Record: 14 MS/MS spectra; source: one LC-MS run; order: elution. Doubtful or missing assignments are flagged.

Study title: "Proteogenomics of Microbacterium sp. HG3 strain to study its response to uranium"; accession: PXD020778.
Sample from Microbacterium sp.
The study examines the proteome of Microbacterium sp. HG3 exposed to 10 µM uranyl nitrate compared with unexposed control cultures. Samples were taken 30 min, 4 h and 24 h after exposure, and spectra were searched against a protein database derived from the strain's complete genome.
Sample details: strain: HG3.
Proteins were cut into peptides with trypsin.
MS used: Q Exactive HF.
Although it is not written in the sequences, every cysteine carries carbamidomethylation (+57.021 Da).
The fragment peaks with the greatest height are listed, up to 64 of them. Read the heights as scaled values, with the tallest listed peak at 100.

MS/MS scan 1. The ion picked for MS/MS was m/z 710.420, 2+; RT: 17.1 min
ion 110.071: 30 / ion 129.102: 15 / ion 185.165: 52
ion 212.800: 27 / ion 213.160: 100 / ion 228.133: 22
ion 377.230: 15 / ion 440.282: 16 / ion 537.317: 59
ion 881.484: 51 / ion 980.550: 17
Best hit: VLVQVTKDPVGHK, 90%
Share of listed intensity explained: 90%
Fragment annotation:
ion 110.071: 30 [imm(H)] / ion 129.102: 15 [y1-18] / ion 185.165: 52 [a2]
ion 212.800: 27 [n/a] / ion 213.160: 100 [b2] / ion 228.133: 22 [int(VQ)]
ion 377.230: 15 [n/a] / ion 440.282: 16 [b4] / ion 537.317: 59 [y5]
ion 881.484: 51 [y8] / ion 980.550: 17 [y9]

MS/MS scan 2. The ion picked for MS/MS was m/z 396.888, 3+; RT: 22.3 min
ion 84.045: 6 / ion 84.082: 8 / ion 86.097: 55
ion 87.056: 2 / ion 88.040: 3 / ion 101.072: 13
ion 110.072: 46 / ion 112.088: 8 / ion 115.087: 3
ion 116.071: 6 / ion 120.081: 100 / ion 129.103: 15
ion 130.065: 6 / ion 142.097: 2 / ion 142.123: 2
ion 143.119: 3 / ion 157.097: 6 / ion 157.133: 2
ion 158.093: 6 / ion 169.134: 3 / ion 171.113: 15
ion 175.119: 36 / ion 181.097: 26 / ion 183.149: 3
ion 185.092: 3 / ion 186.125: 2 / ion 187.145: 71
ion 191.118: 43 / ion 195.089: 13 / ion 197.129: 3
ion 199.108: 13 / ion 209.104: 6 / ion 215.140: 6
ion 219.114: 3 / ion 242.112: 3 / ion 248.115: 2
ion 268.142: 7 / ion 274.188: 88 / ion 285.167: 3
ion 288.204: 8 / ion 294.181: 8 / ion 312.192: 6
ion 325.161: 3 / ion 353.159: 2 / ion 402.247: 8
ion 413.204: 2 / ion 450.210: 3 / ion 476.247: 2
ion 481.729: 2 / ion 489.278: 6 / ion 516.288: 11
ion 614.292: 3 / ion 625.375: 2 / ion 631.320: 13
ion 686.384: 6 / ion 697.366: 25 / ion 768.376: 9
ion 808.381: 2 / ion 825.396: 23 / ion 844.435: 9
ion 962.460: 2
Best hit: AFQRPLSDVR, 95%
Share of listed intensity explained: 47%
Fragment annotation:
ion 84.045: 6 [imm(Q-17)] / ion 84.082: 8 [n/a] / ion 86.097: 55 [imm(L/I)]
ion 87.056: 2 [n/a] / ion 88.040: 3 [imm(D)] / ion 101.072: 13 [imm(Q)]
ion 110.072: 46 [n/a] / ion 112.088: 8 [imm(R-17)] / ion 115.087: 3 [n/a]
ion 116.071: 6 [n/a] / ion 120.081: 100 [imm(F)] / ion 129.103: 15 [n/a]
ion 130.065: 6 [n/a] / ion 142.097: 2 [n/a] / ion 142.123: 2 [n/a]
ion 143.119: 3 [n/a] / ion 157.097: 6 [n/a] / ion 157.133: 2 [n/a]
ion 158.093: 6 [y1-17] / ion 169.134: 3 [n/a] / ion 171.113: 15 [n/a]
ion 175.119: 36 [y1] / ion 181.097: 26 [n/a] / ion 183.149: 3 [n/a]
ion 185.092: 3 [n/a] / ion 186.125: 2 [n/a] / ion 187.145: 71 [n/a]
ion 191.118: 43 [a2] / ion 195.089: 13 [n/a] / ion 197.129: 3 [n/a]
ion 199.108: 13 [n/a] / ion 209.104: 6 [n/a] / ion 215.140: 6 [n/a]
ion 219.114: 3 [b2] / ion 242.112: 3 [n/a] / ion 248.115: 2 [n/a]
ion 268.142: 7 [n/a] / ion 274.188: 88 [y2] / ion 285.167: 3 [int(QR)]
ion 288.204: 8 [n/a] / ion 294.181: 8 [n/a] / ion 312.192: 6 [n/a]
ion 325.161: 3 [n/a] / ion 353.159: 2 [n/a] / ion 402.247: 8 [n/a]
ion 413.204: 2 [int(PLSD)] / ion 450.210: 3 [n/a] / ion 476.247: 2 [y4]
ion 481.729: 2 [n/a] / ion 489.278: 6 [n/a] / ion 516.288: 11 [n/a]
ion 614.292: 3 [n/a] / ion 625.375: 2 [n/a] / ion 631.320: 13 [n/a]
ion 686.384: 6 [y6] / ion 697.366: 25 [n/a] / ion 768.376: 9 [n/a]
ion 808.381: 2 [n/a] / ion 825.396: 23 [n/a] / ion 844.435: 9 [n/a]
ion 962.460: 2 [n/a]

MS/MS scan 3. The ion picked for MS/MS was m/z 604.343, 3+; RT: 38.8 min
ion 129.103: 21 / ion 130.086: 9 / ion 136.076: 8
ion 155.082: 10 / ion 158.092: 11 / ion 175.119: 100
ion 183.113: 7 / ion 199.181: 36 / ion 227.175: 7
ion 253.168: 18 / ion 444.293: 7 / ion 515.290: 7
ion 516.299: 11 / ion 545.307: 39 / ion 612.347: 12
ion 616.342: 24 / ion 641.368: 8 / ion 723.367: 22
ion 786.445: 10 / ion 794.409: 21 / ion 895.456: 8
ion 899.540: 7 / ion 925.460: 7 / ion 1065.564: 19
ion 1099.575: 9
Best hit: LREIERDLGIAPTTAR, 90%
Share of listed intensity explained: 56%
Fragment annotation:
ion 129.103: 21 [n/a] / ion 130.086: 9 [n/a] / ion 136.076: 8 [n/a]
ion 155.082: 10 [n/a] / ion 158.092: 11 [y1-17] / ion 175.119: 100 [y1]
ion 183.113: 7 [n/a] / ion 199.181: 36 [n/a] / ion 227.175: 7 [n/a]
ion 253.168: 18 [b2-17] / ion 444.293: 7 [n/a] / ion 515.290: 7 [n/a]
ion 516.299: 11 [n/a] / ion 545.307: 39 [y5] / ion 612.347: 12 [n/a]
ion 616.342: 24 [y6] / ion 641.368: 8 [b5] / ion 723.367: 22 [n/a]
ion 786.445: 10 [y8] / ion 794.409: 21 [n/a] / ion 895.456: 8 [b7-17]
ion 899.540: 7 [y9] / ion 925.460: 7 [n/a] / ion 1065.564: 19 [b9-17]
ion 1099.575: 9 [n/a]

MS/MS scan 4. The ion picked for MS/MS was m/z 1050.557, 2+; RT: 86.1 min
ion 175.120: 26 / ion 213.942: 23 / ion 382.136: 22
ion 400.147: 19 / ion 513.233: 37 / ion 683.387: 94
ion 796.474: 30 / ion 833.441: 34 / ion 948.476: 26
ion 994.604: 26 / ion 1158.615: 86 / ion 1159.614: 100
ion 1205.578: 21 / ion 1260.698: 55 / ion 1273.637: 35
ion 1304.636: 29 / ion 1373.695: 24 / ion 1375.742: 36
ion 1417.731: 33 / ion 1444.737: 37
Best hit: (pyro)-QSGSGLVLDHEVVLPVGTGPR, 90%
Share of listed intensity explained: 54%
Fragment annotation:
ion 175.120: 26 [y1] / ion 213.942: 23 [n/a] / ion 382.136: 22 [b5-18]
ion 400.147: 19 [b5] / ion 513.233: 37 [b6] / ion 683.387: 94 [y7]
ion 796.474: 30 [y8] / ion 833.441: 34 [n/a] / ion 948.476: 26 [n/a]
ion 994.604: 26 [y10] / ion 1158.615: 86 [n/a] / ion 1159.614: 100 [n/a]
ion 1205.578: 21 [b12] / ion 1260.698: 55 [y12] / ion 1273.637: 35 [n/a]
ion 1304.636: 29 [b13] / ion 1373.695: 24 [n/a] / ion 1375.742: 36 [y13]
ion 1417.731: 33 [b14] / ion 1444.737: 37 [n/a]

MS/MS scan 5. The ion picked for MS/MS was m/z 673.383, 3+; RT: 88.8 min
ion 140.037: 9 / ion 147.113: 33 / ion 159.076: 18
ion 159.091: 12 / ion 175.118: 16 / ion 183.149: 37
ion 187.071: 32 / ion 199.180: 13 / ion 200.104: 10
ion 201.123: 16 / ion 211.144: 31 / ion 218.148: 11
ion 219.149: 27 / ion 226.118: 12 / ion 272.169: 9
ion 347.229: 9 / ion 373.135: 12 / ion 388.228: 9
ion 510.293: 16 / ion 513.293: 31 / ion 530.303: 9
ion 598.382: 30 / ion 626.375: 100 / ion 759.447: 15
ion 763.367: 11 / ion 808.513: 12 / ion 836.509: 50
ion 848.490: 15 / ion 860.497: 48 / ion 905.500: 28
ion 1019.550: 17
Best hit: RWGLIPLYNGPQIYTVK, 99%
Share of listed intensity explained: 64%
Fragment annotation:
ion 140.037: 9 [n/a] / ion 147.113: 33 [y1] / ion 159.076: 18 [n/a]
ion 159.091: 12 [imm(W)] / ion 175.118: 16 [n/a] / ion 183.149: 37 [int(IP-28)]
ion 187.071: 32 [n/a] / ion 199.180: 13 [n/a] / ion 200.104: 10 [n/a]
ion 201.123: 16 [int(TV)] / ion 211.144: 31 [int(IP)] / ion 218.148: 11 [n/a]
ion 219.149: 27 [n/a] / ion 226.118: 12 [int(PQ)] / ion 272.169: 9 [n/a]
ion 347.229: 9 [y3] / ion 373.135: 12 [n/a] / ion 388.228: 9 [n/a]
ion 510.293: 16 [y4] / ion 513.293: 31 [b4] / ion 530.303: 9 [n/a]
ion 598.382: 30 [a5] / ion 626.375: 100 [b5] / ion 759.447: 15 [n/a]
ion 763.367: 11 [n/a] / ion 808.513: 12 [a7] / ion 836.509: 50 [b7]
ion 848.490: 15 [y7] / ion 860.497: 48 [n/a] / ion 905.500: 28 [y8]
ion 1019.550: 17 [y9]

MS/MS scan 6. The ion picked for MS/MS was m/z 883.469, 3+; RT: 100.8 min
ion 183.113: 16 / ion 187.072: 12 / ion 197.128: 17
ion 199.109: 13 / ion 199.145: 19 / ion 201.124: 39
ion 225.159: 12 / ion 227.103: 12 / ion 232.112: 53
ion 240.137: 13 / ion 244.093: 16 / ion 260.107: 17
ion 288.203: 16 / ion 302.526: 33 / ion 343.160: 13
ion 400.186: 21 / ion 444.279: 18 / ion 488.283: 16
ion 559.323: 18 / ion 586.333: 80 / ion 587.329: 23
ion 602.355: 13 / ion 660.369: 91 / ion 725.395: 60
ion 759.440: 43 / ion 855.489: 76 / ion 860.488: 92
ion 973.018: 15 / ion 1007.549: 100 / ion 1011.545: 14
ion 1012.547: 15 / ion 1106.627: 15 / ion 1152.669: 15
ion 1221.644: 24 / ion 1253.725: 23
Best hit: IGVTDSEGAKLEVQDVFTVTAAELR, 90%
Share of listed intensity explained: 40%
Fragment annotation:
ion 183.113: 16 [n/a] / ion 187.072: 12 [n/a] / ion 197.128: 17 [n/a]
ion 199.109: 13 [n/a] / ion 199.145: 19 [n/a] / ion 201.124: 39 [n/a]
ion 225.159: 12 [n/a] / ion 227.103: 12 [n/a] / ion 232.112: 53 [n/a]
ion 240.137: 13 [n/a] / ion 244.093: 16 [n/a] / ion 260.107: 17 [n/a]
ion 288.203: 16 [y2] / ion 302.526: 33 [n/a] / ion 343.160: 13 [int(VQD)]
ion 400.186: 21 [n/a] / ion 444.279: 18 [n/a] / ion 488.283: 16 [y4]
ion 559.323: 18 [y5] / ion 586.333: 80 [n/a] / ion 587.329: 23 [n/a]
ion 602.355: 13 [n/a] / ion 660.369: 91 [y6] / ion 725.395: 60 [n/a]
ion 759.440: 43 [y7] / ion 855.489: 76 [n/a] / ion 860.488: 92 [y8]
ion 973.018: 15 [n/a] / ion 1007.549: 100 [y9] / ion 1011.545: 14 [n/a]
ion 1012.547: 15 [n/a] / ion 1106.627: 15 [y10] / ion 1152.669: 15 [n/a]
ion 1221.644: 24 [y11] / ion 1253.725: 23 [n/a]

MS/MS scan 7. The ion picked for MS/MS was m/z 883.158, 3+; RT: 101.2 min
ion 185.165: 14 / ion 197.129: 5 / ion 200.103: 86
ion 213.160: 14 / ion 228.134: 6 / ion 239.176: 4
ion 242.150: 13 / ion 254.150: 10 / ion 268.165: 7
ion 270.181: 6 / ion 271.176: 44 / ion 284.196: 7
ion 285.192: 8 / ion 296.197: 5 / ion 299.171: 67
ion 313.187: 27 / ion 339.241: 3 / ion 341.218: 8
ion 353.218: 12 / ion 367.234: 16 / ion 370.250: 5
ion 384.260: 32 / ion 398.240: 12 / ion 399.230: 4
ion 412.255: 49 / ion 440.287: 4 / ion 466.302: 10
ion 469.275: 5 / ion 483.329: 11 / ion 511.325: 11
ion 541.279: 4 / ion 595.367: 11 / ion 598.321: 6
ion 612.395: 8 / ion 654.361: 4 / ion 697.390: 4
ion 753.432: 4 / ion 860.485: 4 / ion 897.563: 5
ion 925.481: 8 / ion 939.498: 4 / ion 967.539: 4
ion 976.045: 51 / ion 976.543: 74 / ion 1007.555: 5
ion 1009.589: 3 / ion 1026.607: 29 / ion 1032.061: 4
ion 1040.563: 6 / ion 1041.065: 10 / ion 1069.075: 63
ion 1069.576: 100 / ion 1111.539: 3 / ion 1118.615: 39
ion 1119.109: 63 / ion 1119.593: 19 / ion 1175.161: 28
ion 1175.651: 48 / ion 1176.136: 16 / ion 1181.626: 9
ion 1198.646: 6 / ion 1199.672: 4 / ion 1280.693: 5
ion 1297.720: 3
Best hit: GAAVLVGEPGSWLLVGDETAIPAIRR, 90%
Share of listed intensity explained: 78%
Fragment annotation:
ion 185.165: 14 [int(VL-28)] / ion 197.129: 5 [n/a] / ion 200.103: 86 [b3]
ion 213.160: 14 [int(VL)] / ion 228.134: 6 [n/a] / ion 239.176: 4 [n/a]
ion 242.150: 13 [int(AAV)] / ion 254.150: 10 [n/a] / ion 268.165: 7 [n/a]
ion 270.181: 6 [int(LVG)] / ion 271.176: 44 [a4] / ion 284.196: 7 [int(AVL)]
ion 285.192: 8 [n/a] / ion 296.197: 5 [n/a] / ion 299.171: 67 [b4]
ion 313.187: 27 [n/a] / ion 339.241: 3 [n/a] / ion 341.218: 8 [n/a]
ion 353.218: 12 [int(AIPA)] / ion 367.234: 16 [n/a] / ion 370.250: 5 [n/a]
ion 384.260: 32 [a5] / ion 398.240: 12 [n/a] / ion 399.230: 4 [n/a]
ion 412.255: 49 [b5] / ion 440.287: 4 [n/a] / ion 466.302: 10 [n/a]
ion 469.275: 5 [n/a] / ion 483.329: 11 [a6] / ion 511.325: 11 [b6]
ion 541.279: 4 [int(PGSWL)] / ion 595.367: 11 [y5-17] / ion 598.321: 6 [n/a]
ion 612.395: 8 [y5] / ion 654.361: 4 [int(PGSWLL)] / ion 697.390: 4 [b8]
ion 753.432: 4 [n/a] / ion 860.485: 4 [n/a] / ion 897.563: 5 [y8]
ion 925.481: 8 [n/a] / ion 939.498: 4 [n/a] / ion 967.539: 4 [y18-17^2]
ion 976.045: 51 [y18^2] / ion 976.543: 74 [y18^2+i] / ion 1007.555: 5 [n/a]
ion 1009.589: 3 [y9-17] / ion 1026.607: 29 [y9] / ion 1032.061: 4 [y19-17^2]
ion 1040.563: 6 [y19^2] / ion 1041.065: 10 [y19^2+i] / ion 1069.075: 63 [y20^2]
ion 1069.576: 100 [y20^2+i] / ion 1111.539: 3 [n/a] / ion 1118.615: 39 [y21^2]
ion 1119.109: 63 [y21^2+i] / ion 1119.593: 19 [n/a] / ion 1175.161: 28 [y22^2]
ion 1175.651: 48 [n/a] / ion 1176.136: 16 [n/a] / ion 1181.626: 9 [y11-17]
ion 1198.646: 6 [y11] / ion 1199.672: 4 [n/a] / ion 1280.693: 5 [y12-17]
ion 1297.720: 3 [y12]

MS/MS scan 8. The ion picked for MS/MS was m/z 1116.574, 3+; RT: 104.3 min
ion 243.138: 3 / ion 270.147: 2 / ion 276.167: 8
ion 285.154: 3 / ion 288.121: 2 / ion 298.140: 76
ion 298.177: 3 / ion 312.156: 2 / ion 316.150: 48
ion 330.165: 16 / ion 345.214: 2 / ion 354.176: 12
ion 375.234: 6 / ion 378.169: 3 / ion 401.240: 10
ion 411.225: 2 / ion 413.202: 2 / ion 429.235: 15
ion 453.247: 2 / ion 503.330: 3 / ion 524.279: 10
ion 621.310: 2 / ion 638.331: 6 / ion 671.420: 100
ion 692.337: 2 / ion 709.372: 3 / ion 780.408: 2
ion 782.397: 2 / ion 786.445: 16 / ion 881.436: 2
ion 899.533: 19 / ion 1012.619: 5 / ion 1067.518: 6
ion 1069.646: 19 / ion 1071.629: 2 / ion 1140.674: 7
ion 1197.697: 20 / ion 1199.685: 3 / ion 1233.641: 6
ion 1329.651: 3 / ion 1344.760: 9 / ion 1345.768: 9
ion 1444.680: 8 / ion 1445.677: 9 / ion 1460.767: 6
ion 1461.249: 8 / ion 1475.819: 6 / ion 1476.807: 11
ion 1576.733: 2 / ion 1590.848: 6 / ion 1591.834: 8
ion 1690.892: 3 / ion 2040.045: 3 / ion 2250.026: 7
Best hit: VSELPAGQGLNAATGEYVDMFGAGIIDPAKVTR, 99%
Share of listed intensity explained: 79%
Fragment annotation:
ion 243.138: 3 [n/a] / ion 270.147: 2 [n/a] / ion 276.167: 8 [y2]
ion 285.154: 3 [int(GLN)] / ion 288.121: 2 [int(TGE)] / ion 298.140: 76 [b3-18]
ion 298.177: 3 [n/a] / ion 312.156: 2 [int(SEL-18)] / ion 316.150: 48 [b3]
ion 330.165: 16 [int(SEL)] / ion 345.214: 2 [n/a] / ion 354.176: 12 [int(PAGQ)]
ion 375.234: 6 [y3] / ion 378.169: 3 [int(YVD)] / ion 401.240: 10 [a4]
ion 411.225: 2 [b4-18] / ion 413.202: 2 [n/a] / ion 429.235: 15 [b4]
ion 453.247: 2 [n/a] / ion 503.330: 3 [y4] / ion 524.279: 10 [int(PAGQGL)]
ion 621.310: 2 [n/a] / ion 638.331: 6 [n/a] / ion 671.420: 100 [y6]
ion 692.337: 2 [n/a] / ion 709.372: 3 [n/a] / ion 780.408: 2 [n/a]
ion 782.397: 2 [b8] / ion 786.445: 16 [y7] / ion 881.436: 2 [n/a]
ion 899.533: 19 [y8] / ion 1012.619: 5 [y9] / ion 1067.518: 6 [n/a]
ion 1069.646: 19 [y10] / ion 1071.629: 2 [n/a] / ion 1140.674: 7 [y11]
ion 1197.697: 20 [y12] / ion 1199.685: 3 [n/a] / ion 1233.641: 6 [n/a]
ion 1329.651: 3 [n/a] / ion 1344.760: 9 [y13] / ion 1345.768: 9 [y13+i]
ion 1444.680: 8 [n/a] / ion 1445.677: 9 [n/a] / ion 1460.767: 6 [n/a]
ion 1461.249: 8 [n/a] / ion 1475.819: 6 [y14] / ion 1476.807: 11 [n/a]
ion 1576.733: 2 [n/a] / ion 1590.848: 6 [y15] / ion 1591.834: 8 [n/a]
ion 1690.892: 3 [n/a] / ion 2040.045: 3 [n/a] / ion 2250.026: 7 [n/a]

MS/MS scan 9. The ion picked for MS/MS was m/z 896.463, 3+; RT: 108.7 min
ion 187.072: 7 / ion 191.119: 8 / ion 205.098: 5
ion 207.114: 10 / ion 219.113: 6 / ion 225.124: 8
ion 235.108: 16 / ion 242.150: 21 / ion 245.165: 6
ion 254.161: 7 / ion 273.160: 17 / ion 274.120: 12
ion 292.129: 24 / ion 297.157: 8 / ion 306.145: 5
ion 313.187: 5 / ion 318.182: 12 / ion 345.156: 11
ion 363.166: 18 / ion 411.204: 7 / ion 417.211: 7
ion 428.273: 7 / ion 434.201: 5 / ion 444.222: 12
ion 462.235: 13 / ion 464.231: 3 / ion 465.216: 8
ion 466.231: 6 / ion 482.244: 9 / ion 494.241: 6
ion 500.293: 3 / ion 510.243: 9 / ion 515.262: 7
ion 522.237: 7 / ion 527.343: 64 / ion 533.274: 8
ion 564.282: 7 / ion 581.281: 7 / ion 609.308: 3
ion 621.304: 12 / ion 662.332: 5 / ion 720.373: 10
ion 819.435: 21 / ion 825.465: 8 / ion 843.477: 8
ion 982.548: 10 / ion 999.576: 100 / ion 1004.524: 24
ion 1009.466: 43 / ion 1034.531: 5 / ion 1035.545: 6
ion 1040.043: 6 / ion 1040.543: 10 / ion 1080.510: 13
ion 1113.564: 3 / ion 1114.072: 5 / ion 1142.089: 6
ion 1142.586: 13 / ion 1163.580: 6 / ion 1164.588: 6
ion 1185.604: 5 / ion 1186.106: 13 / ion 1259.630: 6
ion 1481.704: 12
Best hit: VAFSGFAPGFGYVVSSDPLFDVPRR, 90%
Share of listed intensity explained: 51%
Fragment annotation:
ion 187.072: 7 [n/a] / ion 191.119: 8 [n/a] / ion 205.098: 5 [n/a]
ion 207.114: 10 [n/a] / ion 219.113: 6 [n/a] / ion 225.124: 8 [n/a]
ion 235.108: 16 [n/a] / ion 242.150: 21 [n/a] / ion 245.165: 6 [n/a]
ion 254.161: 7 [n/a] / ion 273.160: 17 [n/a] / ion 274.120: 12 [int(FSG-18)]
ion 292.129: 24 [int(FSG)] / ion 297.157: 8 [n/a] / ion 306.145: 5 [int(AFS)]
ion 313.187: 5 [n/a] / ion 318.182: 12 [b3] / ion 345.156: 11 [n/a]
ion 363.166: 18 [int(AFSG)] / ion 411.204: 7 [n/a] / ion 417.211: 7 [n/a]
ion 428.273: 7 [y3] / ion 434.201: 5 [n/a] / ion 444.222: 12 [b5-18]
ion 462.235: 13 [b5] / ion 464.231: 3 [n/a] / ion 465.216: 8 [n/a]
ion 466.231: 6 [n/a] / ion 482.244: 9 [n/a] / ion 494.241: 6 [n/a]
ion 500.293: 3 [y8^2] / ion 510.243: 9 [n/a] / ion 515.262: 7 [n/a]
ion 522.237: 7 [int(PGFGY)] / ion 527.343: 64 [y4] / ion 533.274: 8 [n/a]
ion 564.282: 7 [n/a] / ion 581.281: 7 [n/a] / ion 609.308: 3 [b6]
ion 621.304: 12 [int(PGFGYV)] / ion 662.332: 5 [b7-18] / ion 720.373: 10 [n/a]
ion 819.435: 21 [n/a] / ion 825.465: 8 [n/a] / ion 843.477: 8 [n/a]
ion 982.548: 10 [y8-17] / ion 999.576: 100 [y8] / ion 1004.524: 24 [y18^2]
ion 1009.466: 43 [n/a] / ion 1034.531: 5 [n/a] / ion 1035.545: 6 [n/a]
ion 1040.043: 6 [y19^2] / ion 1040.543: 10 [y19^2+i] / ion 1080.510: 13 [n/a]
ion 1113.564: 3 [y20^2] / ion 1114.072: 5 [y20^2+i] / ion 1142.089: 6 [y21^2]
ion 1142.586: 13 [y21^2+i] / ion 1163.580: 6 [n/a] / ion 1164.588: 6 [n/a]
ion 1185.604: 5 [y22^2] / ion 1186.106: 13 [y22^2+i] / ion 1259.630: 6 [n/a]
ion 1481.704: 12 [n/a]

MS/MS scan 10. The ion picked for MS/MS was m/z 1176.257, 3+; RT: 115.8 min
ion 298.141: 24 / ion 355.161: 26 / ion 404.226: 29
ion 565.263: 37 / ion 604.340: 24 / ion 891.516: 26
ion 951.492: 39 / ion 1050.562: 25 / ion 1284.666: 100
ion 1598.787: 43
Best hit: IGPAENPVLLDPGDYLTYAGDAPHVFEATVAGTR, 60%
Fragment annotation:
ion 298.141: 24 [int(PAE)] / ion 355.161: 26 [int(GPAE)] / ion 404.226: 29 [y4]
ion 565.263: 37 [b6-17] / ion 604.340: 24 [y6] / ion 891.516: 26 [n/a]
ion 951.492: 39 [y9] / ion 1050.562: 25 [y10] / ion 1284.666: 100 [y12]
ion 1598.787: 43 [y16]

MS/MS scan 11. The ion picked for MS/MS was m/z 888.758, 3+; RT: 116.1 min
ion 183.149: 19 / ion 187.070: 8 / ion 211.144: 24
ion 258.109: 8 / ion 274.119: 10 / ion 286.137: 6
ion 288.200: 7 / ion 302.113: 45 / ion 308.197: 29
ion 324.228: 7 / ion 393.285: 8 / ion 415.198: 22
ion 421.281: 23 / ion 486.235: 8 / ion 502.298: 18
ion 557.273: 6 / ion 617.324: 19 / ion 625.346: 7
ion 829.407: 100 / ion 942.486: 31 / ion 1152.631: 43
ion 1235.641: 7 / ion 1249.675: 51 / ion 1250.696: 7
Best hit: DWLAANWDQEGEPPLLPDDVVER, 90%
Share of listed intensity explained: 93%
Fragment annotation:
ion 183.149: 19 [int(PL-28)] / ion 187.070: 8 [int(EG)] / ion 211.144: 24 [int(PL)]
ion 258.109: 8 [int(QE)] / ion 274.119: 10 [a2] / ion 286.137: 6 [n/a]
ion 288.200: 7 [n/a] / ion 302.113: 45 [b2] / ion 308.197: 29 [int(PPL)]
ion 324.228: 7 [int(PLL)] / ion 393.285: 8 [n/a] / ion 415.198: 22 [b3]
ion 421.281: 23 [int(PPLL)] / ion 486.235: 8 [b4] / ion 502.298: 18 [y4]
ion 557.273: 6 [b5] / ion 617.324: 19 [y5] / ion 625.346: 7 [y11^2]
ion 829.407: 100 [y7] / ion 942.486: 31 [y8] / ion 1152.631: 43 [y10]
ion 1235.641: 7 [n/a] / ion 1249.675: 51 [y11] / ion 1250.696: 7 [n/a]

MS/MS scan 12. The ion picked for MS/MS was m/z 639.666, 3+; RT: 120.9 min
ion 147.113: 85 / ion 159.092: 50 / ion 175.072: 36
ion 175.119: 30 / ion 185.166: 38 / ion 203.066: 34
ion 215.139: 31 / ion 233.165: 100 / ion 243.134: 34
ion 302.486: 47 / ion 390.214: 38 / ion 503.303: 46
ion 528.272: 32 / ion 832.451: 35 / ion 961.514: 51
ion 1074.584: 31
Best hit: DSPTTEVLLEESILGWK, 90%
Share of listed intensity explained: 58% | Source protein: Carbamoyl phosphate synthase large chain (carB, A0AAJ5VEA5)
Fragment annotation:
ion 147.113: 85 [y1] / ion 159.092: 50 [imm(W)] / ion 175.072: 36 [a2]
ion 175.119: 30 [n/a] / ion 185.166: 38 [n/a] / ion 203.066: 34 [b2]
ion 215.139: 31 [int(LE-28)] / ion 233.165: 100 [n/a] / ion 243.134: 34 [int(LE)]
ion 302.486: 47 [n/a] / ion 390.214: 38 [y3] / ion 503.303: 46 [y4]
ion 528.272: 32 [n/a] / ion 832.451: 35 [y7] / ion 961.514: 51 [n/a]
ion 1074.584: 31 [y9]

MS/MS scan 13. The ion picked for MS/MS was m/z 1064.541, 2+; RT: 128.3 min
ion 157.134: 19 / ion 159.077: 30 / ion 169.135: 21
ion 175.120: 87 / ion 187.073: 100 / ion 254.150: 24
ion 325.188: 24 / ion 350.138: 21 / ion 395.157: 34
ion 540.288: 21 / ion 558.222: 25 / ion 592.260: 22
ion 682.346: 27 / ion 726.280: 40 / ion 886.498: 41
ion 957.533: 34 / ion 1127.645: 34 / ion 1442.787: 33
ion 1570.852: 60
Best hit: (pyro)-QPGEYGADSIQILEGLEAVR, 90%
Share of listed intensity explained: 67% | Source protein: DNA gyrase subunit B (gyrB, A0AAJ5VBE1)
Fragment annotation:
ion 157.134: 19 [n/a] / ion 159.077: 30 [int(GE-28)] / ion 169.135: 21 [n/a]
ion 175.120: 87 [y1] / ion 187.073: 100 [int(GE)] / ion 254.150: 24 [n/a]
ion 325.188: 24 [n/a] / ion 350.138: 21 [int(GEY)] / ion 395.157: 34 [b4]
ion 540.288: 21 [n/a] / ion 558.222: 25 [b5] / ion 592.260: 22 [n/a]
ion 682.346: 27 [n/a] / ion 726.280: 40 [n/a] / ion 886.498: 41 [y8]
ion 957.533: 34 [n/a] / ion 1127.645: 34 [y10] / ion 1442.787: 33 [y13]
ion 1570.852: 60 [y15]

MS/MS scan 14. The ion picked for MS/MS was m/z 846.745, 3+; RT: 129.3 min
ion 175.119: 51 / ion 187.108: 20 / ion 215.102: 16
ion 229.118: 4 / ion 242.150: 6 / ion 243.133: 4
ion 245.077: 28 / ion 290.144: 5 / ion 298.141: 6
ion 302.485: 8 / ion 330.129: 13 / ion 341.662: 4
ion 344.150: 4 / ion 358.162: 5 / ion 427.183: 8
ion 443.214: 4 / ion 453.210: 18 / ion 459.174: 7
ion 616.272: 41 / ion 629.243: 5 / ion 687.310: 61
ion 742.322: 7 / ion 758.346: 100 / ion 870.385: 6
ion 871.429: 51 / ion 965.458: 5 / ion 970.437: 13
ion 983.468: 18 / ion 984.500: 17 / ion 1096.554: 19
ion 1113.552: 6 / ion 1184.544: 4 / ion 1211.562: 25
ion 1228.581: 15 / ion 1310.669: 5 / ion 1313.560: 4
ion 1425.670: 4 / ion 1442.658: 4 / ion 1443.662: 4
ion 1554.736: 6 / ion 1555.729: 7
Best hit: AGLPAEDTDLIDVDELIAAYYDR, 55% / AGLPAEESDLIDVDELIAAYYDR, 45%
The fragments do not clearly separate these candidates.
Fragment annotation, taking the likeliest candidate:
ion 175.119: 51 [y1] / ion 187.108: 20 [int(DV-28)] / ion 215.102: 16 [int(DV)]
ion 229.118: 4 [int(DL)] / ion 242.150: 6 [b3] / ion 243.133: 4 [int(EL)]
ion 245.077: 28 [int(ED)] / ion 290.144: 5 [y2] / ion 298.141: 6 [int(PAE)]
ion 302.485: 8 [n/a] / ion 330.129: 13 [int(DVD)] / ion 341.662: 4 [n/a]
ion 344.150: 4 [n/a] / ion 358.162: 5 [int(DEL)] / ion 427.183: 8 [n/a]
ion 443.214: 4 [int(IDVD)] / ion 453.210: 18 [y3] / ion 459.174: 7 [int(DVDE)]
ion 616.272: 41 [y4] / ion 629.243: 5 [int(PAEDTD)] / ion 687.310: 61 [y5]
ion 742.322: 7 [n/a] / ion 758.346: 100 [y6] / ion 870.385: 6 [b9]
ion 871.429: 51 [y7] / ion 965.458: 5 [b10-18] / ion 970.437: 13 [n/a]
ion 983.468: 18 [b10] / ion 984.500: 17 [n/a] / ion 1096.554: 19 [b11]
ion 1113.552: 6 [y9] / ion 1184.544: 4 [n/a] / ion 1211.562: 25 [b12]
ion 1228.581: 15 [y10] / ion 1310.669: 5 [n/a] / ion 1313.560: 4 [n/a]
ion 1425.670: 4 [b14] / ion 1442.658: 4 [n/a] / ion 1443.662: 4 [n/a]
ion 1554.736: 6 [n/a] / ion 1555.729: 7 [n/a]